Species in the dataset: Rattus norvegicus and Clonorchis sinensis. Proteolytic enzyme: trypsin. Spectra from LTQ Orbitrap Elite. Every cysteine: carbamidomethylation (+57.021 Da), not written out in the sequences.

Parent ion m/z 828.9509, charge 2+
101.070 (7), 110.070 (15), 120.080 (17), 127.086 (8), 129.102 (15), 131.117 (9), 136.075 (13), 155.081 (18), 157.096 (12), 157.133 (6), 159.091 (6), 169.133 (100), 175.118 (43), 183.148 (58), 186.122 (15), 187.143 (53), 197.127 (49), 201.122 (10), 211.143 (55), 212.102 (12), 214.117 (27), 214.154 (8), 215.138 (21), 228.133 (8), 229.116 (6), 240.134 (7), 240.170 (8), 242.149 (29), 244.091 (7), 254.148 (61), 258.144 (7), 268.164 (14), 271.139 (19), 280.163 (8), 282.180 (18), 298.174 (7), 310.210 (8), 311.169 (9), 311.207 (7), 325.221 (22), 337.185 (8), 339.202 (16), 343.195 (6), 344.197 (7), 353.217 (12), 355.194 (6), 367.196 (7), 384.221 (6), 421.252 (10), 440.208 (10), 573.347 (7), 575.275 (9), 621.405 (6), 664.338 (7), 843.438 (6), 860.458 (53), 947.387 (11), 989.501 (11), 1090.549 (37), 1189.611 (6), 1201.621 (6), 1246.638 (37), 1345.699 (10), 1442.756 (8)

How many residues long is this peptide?
Residues: 15.

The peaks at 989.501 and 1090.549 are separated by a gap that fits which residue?
It works out to 101.048, which fits threonine (T) (residue mass 101.048).

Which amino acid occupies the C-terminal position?
That is arginine (R).

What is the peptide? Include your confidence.
TLPVGVTEPVNEFVR
Assignment confidence: very high

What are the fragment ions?
* 175.12 = y1
* 421.25 = y3
* 664.34 = y5
* 860.46 = y7
* 989.50 = y8
* 1090.55 = y9
* 1189.61 = y10
* 1246.64 = y11
* 1345.70 = y12
* 1442.76 = y13
* 215.14 = b2
* 843.44 = y7-NH3
* 197.13 = b2-H2O
* 187.14 = a2
* 240.13 = internal GVT-H2O
* 254.15 = internal PVG
* 258.14 = internal GVT
* 310.21 = internal LPV
* 311.17 = internal PVN
* 353.22 = internal PVGV
* 440.21 = internal EPVN
* 120.08 = imm(F)

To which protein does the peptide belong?
NADH-cytochrome b5 reductase (CSKR_104453, A0A3R7DDF7, Clonorchis sinensis), residues 631 to 645; the same sequence is also encoded elsewhere (other genes: 1).

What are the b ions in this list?
b2.

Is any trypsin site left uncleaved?
No site was missed.

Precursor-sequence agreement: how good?
The theoretical value, m/z 828.9514, yields a relative error of -0.6 ppm.